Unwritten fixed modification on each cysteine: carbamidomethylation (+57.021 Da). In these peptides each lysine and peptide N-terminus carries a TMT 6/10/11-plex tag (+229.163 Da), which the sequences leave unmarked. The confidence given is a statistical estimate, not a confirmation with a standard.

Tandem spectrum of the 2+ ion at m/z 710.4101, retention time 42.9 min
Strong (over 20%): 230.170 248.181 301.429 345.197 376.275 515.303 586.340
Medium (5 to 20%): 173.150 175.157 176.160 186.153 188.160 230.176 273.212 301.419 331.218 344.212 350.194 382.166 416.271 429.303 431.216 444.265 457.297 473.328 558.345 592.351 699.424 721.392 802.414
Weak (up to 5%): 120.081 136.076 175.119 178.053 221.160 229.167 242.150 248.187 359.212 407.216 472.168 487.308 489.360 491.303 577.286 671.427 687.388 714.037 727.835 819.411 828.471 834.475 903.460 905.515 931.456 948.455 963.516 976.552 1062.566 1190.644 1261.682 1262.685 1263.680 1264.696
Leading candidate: DVAAIETDK
Estimated probability: 0.99
Modified residues: only the fixed ones | Monoisotopic mass: 1418.8023 Da | Protein match: Hexokinase-1 (Hk1, P17710) | Measured neutral mass: 1418.806 Da | Cleavage: one end was not made by the enzyme | Order taken from the database: none
Fragment assignments: 230.170 (cleaved tag), 242.150 (internal VAA), 345.197 (b1), 376.275 (y1), 416.271 (a2), 444.265 (b2), 487.308 (a3), 491.303 (y2), 515.303 (b3), 558.345 (a4), 586.340 (b4), 592.351 (y3), 671.427 (a5), 699.424 (b5), 721.392 (y4), 828.471 (b6), 834.475 (y5), 905.515 (y6), 976.552 (y7)

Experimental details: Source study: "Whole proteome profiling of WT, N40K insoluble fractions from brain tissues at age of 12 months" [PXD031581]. The sample comes from Mus musculus. Sample details: run type: fraction series; material: hippocampus; time: 12 months of age; extract: RIPA-insoluble fraction (8 M urea, 2% SDS); tmt mix: wild type and N40K transgenic; fraction: 28. The protease here was trypsin. Instrument = Q Exactive HF; fragmentation = HCD.